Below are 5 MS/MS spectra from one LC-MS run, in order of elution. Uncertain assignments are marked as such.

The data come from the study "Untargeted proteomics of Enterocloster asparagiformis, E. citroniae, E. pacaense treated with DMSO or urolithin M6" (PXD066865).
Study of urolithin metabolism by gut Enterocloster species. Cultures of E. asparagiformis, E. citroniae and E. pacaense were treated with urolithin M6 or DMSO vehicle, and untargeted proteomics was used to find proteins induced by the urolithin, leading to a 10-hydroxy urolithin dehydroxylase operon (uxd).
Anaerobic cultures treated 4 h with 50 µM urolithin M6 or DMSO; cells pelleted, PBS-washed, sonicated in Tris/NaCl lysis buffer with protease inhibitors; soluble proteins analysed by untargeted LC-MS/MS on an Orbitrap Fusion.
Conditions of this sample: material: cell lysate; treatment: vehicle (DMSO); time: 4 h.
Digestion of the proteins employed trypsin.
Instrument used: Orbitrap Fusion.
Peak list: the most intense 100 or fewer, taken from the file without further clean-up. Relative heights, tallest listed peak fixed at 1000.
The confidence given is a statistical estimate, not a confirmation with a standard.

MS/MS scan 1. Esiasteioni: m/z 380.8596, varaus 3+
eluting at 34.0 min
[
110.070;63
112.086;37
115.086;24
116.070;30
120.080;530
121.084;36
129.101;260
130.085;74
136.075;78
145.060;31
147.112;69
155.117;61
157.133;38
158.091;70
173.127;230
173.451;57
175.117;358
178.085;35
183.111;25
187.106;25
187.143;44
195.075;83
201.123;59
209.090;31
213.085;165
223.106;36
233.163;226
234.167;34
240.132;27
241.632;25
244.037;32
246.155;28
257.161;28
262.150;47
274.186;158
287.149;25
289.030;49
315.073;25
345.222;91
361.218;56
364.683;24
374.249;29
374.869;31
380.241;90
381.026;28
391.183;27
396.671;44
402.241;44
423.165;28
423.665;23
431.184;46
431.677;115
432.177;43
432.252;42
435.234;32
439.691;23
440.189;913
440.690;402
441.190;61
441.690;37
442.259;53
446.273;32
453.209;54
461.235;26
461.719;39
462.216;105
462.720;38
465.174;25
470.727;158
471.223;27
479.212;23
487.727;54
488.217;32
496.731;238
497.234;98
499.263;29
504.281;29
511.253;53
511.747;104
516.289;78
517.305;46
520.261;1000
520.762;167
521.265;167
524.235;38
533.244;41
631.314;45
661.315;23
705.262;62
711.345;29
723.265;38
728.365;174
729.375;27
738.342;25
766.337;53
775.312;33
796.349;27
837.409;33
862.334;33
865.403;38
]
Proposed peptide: unknown

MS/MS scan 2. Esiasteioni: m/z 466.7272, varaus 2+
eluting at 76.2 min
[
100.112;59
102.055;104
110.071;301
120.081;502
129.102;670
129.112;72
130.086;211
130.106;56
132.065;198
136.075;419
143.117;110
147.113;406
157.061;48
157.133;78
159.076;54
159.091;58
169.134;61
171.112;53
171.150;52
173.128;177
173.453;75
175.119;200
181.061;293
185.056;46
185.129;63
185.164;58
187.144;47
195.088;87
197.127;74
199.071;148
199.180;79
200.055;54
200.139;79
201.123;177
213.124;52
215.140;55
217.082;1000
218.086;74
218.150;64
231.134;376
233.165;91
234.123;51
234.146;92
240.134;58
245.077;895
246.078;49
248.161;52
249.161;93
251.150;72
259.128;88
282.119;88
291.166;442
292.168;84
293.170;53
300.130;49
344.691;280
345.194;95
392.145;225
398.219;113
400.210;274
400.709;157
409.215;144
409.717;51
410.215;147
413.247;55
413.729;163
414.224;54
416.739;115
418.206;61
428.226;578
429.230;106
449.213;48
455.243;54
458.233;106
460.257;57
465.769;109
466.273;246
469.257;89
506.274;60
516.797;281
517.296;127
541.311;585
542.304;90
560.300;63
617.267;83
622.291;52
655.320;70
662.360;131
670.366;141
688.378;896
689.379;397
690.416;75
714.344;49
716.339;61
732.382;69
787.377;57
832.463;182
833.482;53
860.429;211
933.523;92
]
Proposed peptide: no confident match

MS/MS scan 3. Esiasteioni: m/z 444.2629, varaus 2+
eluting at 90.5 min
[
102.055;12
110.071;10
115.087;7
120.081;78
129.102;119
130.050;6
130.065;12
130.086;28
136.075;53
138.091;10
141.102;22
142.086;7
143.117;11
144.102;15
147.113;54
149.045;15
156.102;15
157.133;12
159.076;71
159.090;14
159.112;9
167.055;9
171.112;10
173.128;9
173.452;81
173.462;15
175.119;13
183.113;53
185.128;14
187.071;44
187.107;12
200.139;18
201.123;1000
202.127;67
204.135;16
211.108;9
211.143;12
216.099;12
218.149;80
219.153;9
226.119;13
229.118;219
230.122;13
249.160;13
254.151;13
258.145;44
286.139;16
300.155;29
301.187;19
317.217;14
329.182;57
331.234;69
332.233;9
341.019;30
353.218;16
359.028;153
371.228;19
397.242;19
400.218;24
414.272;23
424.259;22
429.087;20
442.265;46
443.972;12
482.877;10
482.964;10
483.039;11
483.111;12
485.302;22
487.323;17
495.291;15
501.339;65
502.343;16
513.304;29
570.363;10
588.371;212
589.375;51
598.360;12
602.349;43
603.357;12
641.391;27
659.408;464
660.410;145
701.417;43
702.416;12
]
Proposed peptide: DLASGLLAK
Confidence: probable, 90%
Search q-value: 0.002; Protein: Carbamate kinase (CLOSTASPAR_01680, C0CXF9); Taxon: [Clostridium] asparagiforme; Order taken from the database: D1-L2, G5-L6
Labelled peaks:
147.113,y1
218.149,y2
331.234,y3
501.339,y5
588.371,y6
659.408,y7
229.118,b2
300.155,b3
129.102,y1-H2O
130.086,y1-NH3
200.139,y2-H2O
570.363,y6-H2O
641.391,y7-H2O
211.108,b2-H2O
201.123,a2
143.117,internal GL-CO
157.133,internal LA-CO
159.076,internal AS
171.112,internal GL
185.128,internal LA
216.099,internal ASG
258.145,internal SGL
329.182,internal LASG
371.228,internal SGLL
202.127,a2+i
219.153,y2+i
230.122,b2+i
502.343,y5+i
589.375,y6+i
660.410,y7+i

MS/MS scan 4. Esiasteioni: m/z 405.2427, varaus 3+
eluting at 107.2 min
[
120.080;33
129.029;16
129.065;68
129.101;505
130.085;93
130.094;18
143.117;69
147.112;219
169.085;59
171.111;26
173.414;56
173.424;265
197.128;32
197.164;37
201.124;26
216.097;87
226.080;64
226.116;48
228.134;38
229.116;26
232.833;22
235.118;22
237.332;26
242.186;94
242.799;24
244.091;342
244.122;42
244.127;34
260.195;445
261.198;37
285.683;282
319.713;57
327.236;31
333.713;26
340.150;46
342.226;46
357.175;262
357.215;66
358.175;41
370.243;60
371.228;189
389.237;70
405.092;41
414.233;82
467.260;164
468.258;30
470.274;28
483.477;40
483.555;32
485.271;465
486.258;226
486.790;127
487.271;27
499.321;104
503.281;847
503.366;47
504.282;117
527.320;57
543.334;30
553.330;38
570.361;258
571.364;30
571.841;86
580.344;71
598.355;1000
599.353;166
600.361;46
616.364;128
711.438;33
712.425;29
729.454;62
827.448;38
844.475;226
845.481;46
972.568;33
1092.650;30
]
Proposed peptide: KQIVELINEK
Confidence: uncertain, 45%
Competing matches: KQIVELNIEK, outside chance, 10%
Labelled peaks for the first candidate:
147.112,y1
503.281,y4
616.364,y5
844.475,y7
370.243,b3
598.355,b5
711.438,b6
129.101,y1-H2O
130.085,y1-NH3
485.271,y4-H2O
486.258,y4-NH3
827.448,y7-NH3
470.274,y8-H2O²⁺
120.080,b2-H2O²⁺
580.344,b5-H2O
570.361,a5
201.124,internal VE-CO
216.097,internal NE-CO
226.080,internal NE-H2O
228.134,internal IN
229.116,internal VE
244.091,internal NE
357.175,internal INE
358.175,internal INE+i
504.282,y4+i
571.364,a5+i
599.353,b5+i
600.361,b5+2i
845.481,y7+i

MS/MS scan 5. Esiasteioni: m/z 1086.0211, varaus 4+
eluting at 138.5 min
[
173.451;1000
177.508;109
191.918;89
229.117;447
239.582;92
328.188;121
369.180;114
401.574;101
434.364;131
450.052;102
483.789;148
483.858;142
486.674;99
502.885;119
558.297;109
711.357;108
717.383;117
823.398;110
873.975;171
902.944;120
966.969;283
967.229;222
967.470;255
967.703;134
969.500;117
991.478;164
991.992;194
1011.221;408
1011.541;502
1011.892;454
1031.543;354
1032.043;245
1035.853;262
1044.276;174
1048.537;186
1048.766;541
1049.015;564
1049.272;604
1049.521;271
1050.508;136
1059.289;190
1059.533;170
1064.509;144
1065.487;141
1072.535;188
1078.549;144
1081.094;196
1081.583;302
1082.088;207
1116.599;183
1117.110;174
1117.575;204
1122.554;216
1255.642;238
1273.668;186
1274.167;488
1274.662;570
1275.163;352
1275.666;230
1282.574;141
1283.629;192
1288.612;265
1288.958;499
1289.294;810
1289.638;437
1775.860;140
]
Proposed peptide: not identified